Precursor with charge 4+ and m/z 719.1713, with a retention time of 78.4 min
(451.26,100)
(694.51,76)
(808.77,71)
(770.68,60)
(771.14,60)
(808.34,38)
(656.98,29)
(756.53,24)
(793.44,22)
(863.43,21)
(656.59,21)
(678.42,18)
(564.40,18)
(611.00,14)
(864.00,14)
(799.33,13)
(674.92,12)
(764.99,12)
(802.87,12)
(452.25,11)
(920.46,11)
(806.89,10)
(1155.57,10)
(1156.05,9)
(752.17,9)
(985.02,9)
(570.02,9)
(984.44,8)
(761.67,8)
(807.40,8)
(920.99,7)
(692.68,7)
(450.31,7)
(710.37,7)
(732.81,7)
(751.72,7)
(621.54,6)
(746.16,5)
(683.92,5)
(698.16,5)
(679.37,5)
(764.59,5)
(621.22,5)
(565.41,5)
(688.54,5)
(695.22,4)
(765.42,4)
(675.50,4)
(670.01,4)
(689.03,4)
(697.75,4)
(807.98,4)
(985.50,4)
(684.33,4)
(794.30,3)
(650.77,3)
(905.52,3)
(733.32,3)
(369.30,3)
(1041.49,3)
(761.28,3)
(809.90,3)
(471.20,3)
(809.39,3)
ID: [TMTpro]-K[TMTpro]AGQQVQYTLNQLDGGLK[TMTpro] (confidence 0.50) or [TMTpro]-K[TMTpro]AGQQVQYTLNQIDGGLK[TMTpro] (confidence 0.50)
I/L variants: identical fragment masses.
Observed mass: 2872.656 Da
Interpreted peaks under the best match: 369.30 (b1++), 451.26 (y1), 452.25 (y1 13C), 564.40 (y2), 565.41 (y2 13C), 611.00 (b6++), 621.54 (y3), 674.92 (b7++), 678.42 (y4), 679.37 (y4 13C), 756.53 (b8++), 793.44 (y5), 794.30 (y5 13C), 806.89 (b9++), 863.43 (b10++), 920.46 (b11++), 985.02 (b12++), 1155.57 (b16++)

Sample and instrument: The analysed material came from Streptomyces formicae. Recorded for this sample: material: whole-cell biomass; medium: SFM agar; time: 5 days growth. enzyme=trypsin. Fragment spectra were generated by CID and measured on Orbitrap Eclipse. Fragment tolerance: 0.5 m/z.